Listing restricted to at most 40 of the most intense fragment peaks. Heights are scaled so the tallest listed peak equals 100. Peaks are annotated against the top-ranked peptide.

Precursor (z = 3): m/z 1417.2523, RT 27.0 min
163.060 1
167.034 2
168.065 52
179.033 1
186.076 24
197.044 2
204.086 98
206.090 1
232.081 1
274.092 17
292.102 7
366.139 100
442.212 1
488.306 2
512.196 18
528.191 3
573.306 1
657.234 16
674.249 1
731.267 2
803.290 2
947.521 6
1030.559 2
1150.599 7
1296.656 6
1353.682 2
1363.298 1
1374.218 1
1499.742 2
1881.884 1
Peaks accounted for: y4 = 488.306 | b5 = 573.306 | b4-H2O = 442.212 | ox HexNAc-2H2O = 168.065 | ox HexNAc-H2O = 186.076 | ox HexNAc = 204.086 | ox NeuAc-H2O = 274.092 | ox NeuAc = 292.102 | ox HexHexNAc = 366.139 | ox HexHexNAcFuc = 512.196 | ox Hex2HexNAc = 528.191 | ox HexHexNAcNeuAc = 657.234 | Y0 = 947.521 | Y1 = 1150.599 | Y1+Fuc = 1296.656 | Y2 = 1353.682 | Y2+Fuc = 1499.742
Likeliest peptide: NMTLLVEK carrying about 3301 Da of N-glycan of unsettled composition, taking the precursor as the M+1 isotope peak
Assignment confidence: strong, 90%
Alternatives: n/a

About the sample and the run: Protein digestion was performed with trypsin. Fragmentation mode: HCD.